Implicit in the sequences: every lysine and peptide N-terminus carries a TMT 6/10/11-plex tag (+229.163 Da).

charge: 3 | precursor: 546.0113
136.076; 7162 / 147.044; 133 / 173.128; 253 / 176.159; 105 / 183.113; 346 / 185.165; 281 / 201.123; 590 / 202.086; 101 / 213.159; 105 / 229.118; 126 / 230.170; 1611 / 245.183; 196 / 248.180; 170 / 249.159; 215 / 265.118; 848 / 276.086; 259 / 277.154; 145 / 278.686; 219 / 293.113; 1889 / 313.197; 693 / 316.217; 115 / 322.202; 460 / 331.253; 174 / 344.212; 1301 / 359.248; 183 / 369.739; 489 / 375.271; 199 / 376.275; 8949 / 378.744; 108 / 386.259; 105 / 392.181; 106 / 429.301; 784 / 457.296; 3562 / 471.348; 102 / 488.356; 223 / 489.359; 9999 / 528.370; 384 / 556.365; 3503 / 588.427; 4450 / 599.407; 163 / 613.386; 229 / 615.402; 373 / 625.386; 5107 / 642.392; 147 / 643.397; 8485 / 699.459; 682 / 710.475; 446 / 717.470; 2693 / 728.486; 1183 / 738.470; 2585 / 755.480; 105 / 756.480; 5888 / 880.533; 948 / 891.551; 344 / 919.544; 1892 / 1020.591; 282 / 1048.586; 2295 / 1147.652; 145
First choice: NLVSIYEVLK
Match probability: 0.90
Competing matches: none found
Modifications: only the fixed ones | Calculated mass: 1635.0013 Da | Bonds covered: 9 of 9 | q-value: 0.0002 | Taxon: Drosophila melanogaster | Measured neutral mass: 1635.012 Da
Annotated peaks:
y1: 376.275
y2: 489.359
y2++: 245.183
y3: 588.427
y4: 717.470
y5: 880.533
b1: 344.212
b2: 457.296
b3: 556.365
b4: 643.397
b5: 756.480
b6: 919.544
b7: 1048.586
b8: 1147.652
y1-NH3: 359.248
y2-H2O: 471.348
y4-H2O: 699.459
b4-H2O: 625.386
b5-H2O: 738.470
a1: 316.217
a2: 429.301
a3: 528.370
a4: 615.402
a5: 728.486
a6: 891.551
a7: 1020.591
int(SI-CO): 173.128
int(SI-H2O): 183.113
int(LV-CO): 185.165
int(SI): 201.123
int(LV): 213.159
int(EV): 229.118
int(IY-CO): 249.159
int(YE-CO): 265.118
int(IY): 277.154
int(YE): 293.113
int(YEV): 392.181
immonium Y: 136.076
intact tag: 230.170

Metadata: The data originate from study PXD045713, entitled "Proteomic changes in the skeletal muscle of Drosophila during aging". Sample source (organism): Drosophila melanogaster. The sample: run type: fraction series; strain: w1118; material: thorax (skeletal muscle), male; mixed conditions: age 1 week and 8 weeks; fraction: 10. Cleaved with trypsin. Instrument: Orbitrap Fusion (fragmentation by HCD).